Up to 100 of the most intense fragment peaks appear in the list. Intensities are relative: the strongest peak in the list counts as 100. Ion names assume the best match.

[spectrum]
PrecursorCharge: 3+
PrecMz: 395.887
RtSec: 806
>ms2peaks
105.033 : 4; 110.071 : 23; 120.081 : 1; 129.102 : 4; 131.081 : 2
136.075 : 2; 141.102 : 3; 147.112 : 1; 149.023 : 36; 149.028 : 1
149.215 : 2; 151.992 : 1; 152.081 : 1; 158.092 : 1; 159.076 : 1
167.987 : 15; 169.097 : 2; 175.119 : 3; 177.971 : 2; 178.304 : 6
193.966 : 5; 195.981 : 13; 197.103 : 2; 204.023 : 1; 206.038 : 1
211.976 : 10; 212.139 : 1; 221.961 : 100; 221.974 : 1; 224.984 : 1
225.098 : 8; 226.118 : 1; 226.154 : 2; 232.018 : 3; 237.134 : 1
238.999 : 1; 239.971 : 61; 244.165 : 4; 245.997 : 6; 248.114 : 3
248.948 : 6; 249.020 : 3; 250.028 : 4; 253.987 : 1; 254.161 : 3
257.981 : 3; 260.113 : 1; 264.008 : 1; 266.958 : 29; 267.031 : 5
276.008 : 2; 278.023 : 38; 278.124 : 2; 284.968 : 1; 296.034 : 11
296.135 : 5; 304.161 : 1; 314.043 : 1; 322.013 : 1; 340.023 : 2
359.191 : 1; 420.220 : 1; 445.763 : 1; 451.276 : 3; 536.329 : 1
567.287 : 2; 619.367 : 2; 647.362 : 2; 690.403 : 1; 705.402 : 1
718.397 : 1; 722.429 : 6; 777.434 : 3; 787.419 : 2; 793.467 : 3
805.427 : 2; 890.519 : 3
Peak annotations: {"y1": 147.112, "y2": 244.165, "y6": 722.429, "y7": 793.467, "y8": 890.519, "y8^2": 445.763, "b2": 225.098, "b3": 296.135, "b7^2": 359.191, "y1-18": 129.102, "y2-18": 226.154, "y6-17": 705.402, "b3-18": 278.124, "a2": 197.103, "immonium H": 110.071}
Peptide candidates:
- HSAPAPRPQPK	90%
Explained intensity: 13% | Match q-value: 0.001 | Protein: Calcified cuticle protein CP19.0 (O3P69_013841, A0AAW0SQU2) | Position in protein: 219-229 | Organism: Scylla paramamosain | Peptide ends: one end was not made by the enzyme | Residues the ladder does not order: H1-S2, P6-R7, P8-Q9

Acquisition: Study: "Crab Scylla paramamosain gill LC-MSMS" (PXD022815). Biological source: Scylla paramamosain. Digested with trypsin. Instrument: Orbitrap Fusion Lumos; fragmentation: HCD.